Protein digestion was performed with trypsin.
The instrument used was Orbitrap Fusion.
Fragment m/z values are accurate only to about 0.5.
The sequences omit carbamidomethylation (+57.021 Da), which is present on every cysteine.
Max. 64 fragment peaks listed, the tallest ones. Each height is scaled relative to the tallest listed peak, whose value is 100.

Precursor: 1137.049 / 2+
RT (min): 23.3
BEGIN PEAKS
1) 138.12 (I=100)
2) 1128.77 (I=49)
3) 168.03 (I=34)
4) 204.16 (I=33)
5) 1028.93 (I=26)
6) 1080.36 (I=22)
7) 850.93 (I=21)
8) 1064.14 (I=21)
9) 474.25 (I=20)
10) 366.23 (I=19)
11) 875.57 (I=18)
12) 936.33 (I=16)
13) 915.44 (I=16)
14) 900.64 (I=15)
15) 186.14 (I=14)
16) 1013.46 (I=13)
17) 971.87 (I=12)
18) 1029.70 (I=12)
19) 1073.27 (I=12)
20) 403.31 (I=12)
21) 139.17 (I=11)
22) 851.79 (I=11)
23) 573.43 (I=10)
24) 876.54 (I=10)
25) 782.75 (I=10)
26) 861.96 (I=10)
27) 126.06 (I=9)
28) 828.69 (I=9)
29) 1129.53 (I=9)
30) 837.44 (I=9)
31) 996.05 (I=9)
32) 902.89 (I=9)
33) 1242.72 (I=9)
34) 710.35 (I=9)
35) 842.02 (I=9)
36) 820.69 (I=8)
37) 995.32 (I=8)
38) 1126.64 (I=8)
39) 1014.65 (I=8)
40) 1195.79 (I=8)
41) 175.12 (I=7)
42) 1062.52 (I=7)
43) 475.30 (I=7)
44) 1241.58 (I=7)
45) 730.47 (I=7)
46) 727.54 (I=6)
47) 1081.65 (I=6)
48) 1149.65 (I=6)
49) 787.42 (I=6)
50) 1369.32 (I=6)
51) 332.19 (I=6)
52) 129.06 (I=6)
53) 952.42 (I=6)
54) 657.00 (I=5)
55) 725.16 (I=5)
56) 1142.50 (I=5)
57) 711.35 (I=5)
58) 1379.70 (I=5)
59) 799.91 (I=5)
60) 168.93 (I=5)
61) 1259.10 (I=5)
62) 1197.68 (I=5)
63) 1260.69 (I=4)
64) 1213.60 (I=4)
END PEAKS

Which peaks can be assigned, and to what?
{"y3 +NAK": 332.19, "y4 +A": 403.31, "y5 +A": 474.25, "y6 +V": 573.43, "y7 +H": 710.35, "y12": 1260.69, "y17^2+": 915.44, "b6": 730.47, "b9 +PAD": 1013.46, "b10 +E": 1142.50, "b11 +V": 1241.58, "b16^2+": 900.64, "b20^2+": 1064.14, "y1-H2O": 129.06, "y12-H2O": 1242.72, "b9-H2O": 995.32, "a11": 1213.60, "b15^2+ or y16^2+": 850.93, "y5 M+1": 475.30, "b9 M+1": 1014.65}

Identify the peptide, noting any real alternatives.
DVTEERPADEVHANHVAANAK - confident, 99%

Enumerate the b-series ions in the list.
b6, b9, b10, b11, b16 and b20.

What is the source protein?
Medium/long-chain-fatty-acid--CoA/3-oxocholest-4-en-26-oate--CoA ligase (fadD19, A0R4Q2), residues 531 to 551.

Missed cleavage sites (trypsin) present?
None.

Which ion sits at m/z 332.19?
The signal at m/z 332.19 corresponds to y3, namely the last 3 residues (NAK), charge 1+.